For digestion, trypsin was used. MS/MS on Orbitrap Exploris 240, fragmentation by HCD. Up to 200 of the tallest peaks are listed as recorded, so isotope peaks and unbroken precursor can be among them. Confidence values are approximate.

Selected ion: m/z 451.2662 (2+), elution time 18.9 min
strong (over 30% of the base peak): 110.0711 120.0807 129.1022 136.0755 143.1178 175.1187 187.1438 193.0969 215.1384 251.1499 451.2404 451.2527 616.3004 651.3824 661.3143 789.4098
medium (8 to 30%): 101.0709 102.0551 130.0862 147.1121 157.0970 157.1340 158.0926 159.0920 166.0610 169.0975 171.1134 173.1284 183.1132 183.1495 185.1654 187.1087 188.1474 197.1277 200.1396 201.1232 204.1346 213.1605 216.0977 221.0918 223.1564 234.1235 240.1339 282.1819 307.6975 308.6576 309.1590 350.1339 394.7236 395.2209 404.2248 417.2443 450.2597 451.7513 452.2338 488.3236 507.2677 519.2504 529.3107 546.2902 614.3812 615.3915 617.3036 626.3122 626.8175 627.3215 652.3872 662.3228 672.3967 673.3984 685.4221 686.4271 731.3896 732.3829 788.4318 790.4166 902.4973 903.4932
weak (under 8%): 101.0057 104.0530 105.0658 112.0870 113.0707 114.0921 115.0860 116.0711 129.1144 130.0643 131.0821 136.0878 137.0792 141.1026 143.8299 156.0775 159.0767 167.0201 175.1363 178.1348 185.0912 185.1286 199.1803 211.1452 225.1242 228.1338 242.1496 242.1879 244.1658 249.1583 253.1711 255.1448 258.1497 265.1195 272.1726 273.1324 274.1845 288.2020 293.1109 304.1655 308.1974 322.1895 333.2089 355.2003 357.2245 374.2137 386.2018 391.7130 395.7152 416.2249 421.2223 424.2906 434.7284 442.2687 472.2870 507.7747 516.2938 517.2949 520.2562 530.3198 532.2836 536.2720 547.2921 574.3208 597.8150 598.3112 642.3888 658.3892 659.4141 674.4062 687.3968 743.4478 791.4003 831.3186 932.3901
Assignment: LHYLSLR
Confidence: 0.90
Could also be: nothing close
Formula: C42H68N12O10
Monoisotopic mass: 900.5181 Da
Mass error: -0.3 ppm
Bonds covered: 5 of 6
Order not fixed by the main ion series: L4-S5
Fragment annotation: 175.12 -> y1 | 288.20 -> y2 | 488.32 -> y4 | 651.38 -> y5 | 788.43 -> y6 | 394.72 -> y6++ | 251.15 -> b2 | 158.09 -> y1-NH3 | 357.22 -> y3-H2O | 255.14 -> b4-H2O++ | 355.20 -> b6-H2O++ | 223.16 -> a2 | 110.07 -> imm H | 112.09 -> imm R-NH3 | 129.11 -> imm R | 136.08 -> imm Y | 137.08 -> imm Y isotope | 652.39 -> y5 isotope
Likely interfering peptide: VGYELKDEIER, 3+, precursor 450.90. Ions: 157.10 -> b2 | 417.24 -> y3 | 546.29 -> y4 | 661.31 -> y5 | 789.41 -> y6 | 902.50 -> y7